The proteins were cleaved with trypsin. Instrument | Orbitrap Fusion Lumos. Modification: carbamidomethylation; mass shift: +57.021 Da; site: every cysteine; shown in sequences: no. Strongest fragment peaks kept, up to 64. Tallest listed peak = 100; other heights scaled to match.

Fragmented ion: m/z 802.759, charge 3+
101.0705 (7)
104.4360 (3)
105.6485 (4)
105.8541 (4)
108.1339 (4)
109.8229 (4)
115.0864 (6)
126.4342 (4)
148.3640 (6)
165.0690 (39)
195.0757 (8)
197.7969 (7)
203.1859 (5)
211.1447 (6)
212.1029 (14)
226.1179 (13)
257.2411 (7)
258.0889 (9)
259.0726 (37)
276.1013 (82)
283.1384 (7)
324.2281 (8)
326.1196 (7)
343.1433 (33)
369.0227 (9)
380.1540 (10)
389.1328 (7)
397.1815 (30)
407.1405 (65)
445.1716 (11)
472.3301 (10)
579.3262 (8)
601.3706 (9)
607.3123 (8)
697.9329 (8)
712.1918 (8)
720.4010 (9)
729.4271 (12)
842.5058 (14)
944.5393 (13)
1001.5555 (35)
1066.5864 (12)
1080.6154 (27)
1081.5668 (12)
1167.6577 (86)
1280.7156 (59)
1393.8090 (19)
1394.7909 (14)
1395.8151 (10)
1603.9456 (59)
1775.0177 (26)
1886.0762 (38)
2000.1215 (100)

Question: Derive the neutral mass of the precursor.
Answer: The m/z less the proton mass (1.00728), all multiplied by 3, is 2405.255 Da.

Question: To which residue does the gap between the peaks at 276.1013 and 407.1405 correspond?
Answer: The gap comes to 131.0392. The residue that fits is methionine (M), residue mass 131.0405.

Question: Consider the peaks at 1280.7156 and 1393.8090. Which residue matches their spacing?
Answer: The gap amounts to 113.0934; the matching residue is leucine or isoleucine (L/I) at residue mass 113.0841.

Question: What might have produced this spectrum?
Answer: M[Oxidation]QMPQGNPLLLSHTLQELLAR 99%

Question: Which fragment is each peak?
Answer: 101.07 -> Imm-Q, 211.14 -> int. PL, 212.10 -> b2-CH4SO, 226.12 -> int. PQ, 258.09 -> b2-H2O, 259.07 -> b2-NH3, 276.10 -> b2, 283.14 -> int. PQG, 324.23 -> int. PLL, 343.14 -> b3-CH4SO, 389.13 -> b3-H2O, 397.18 -> int. PQGN, 407.14 -> b3, 472.33 -> y4, 601.37 -> y5, 729.43 -> y6, 842.51 -> y7, 1080.62 -> y9, 1167.66 -> y10, 1280.72 -> y11, 1393.81 -> y12, 1603.95 -> y14, 1775.02 -> y16, 1886.08 -> y17-NH3, 2000.12 -> y18

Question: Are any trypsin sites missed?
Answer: It has none.

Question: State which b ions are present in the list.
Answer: b2 and b3.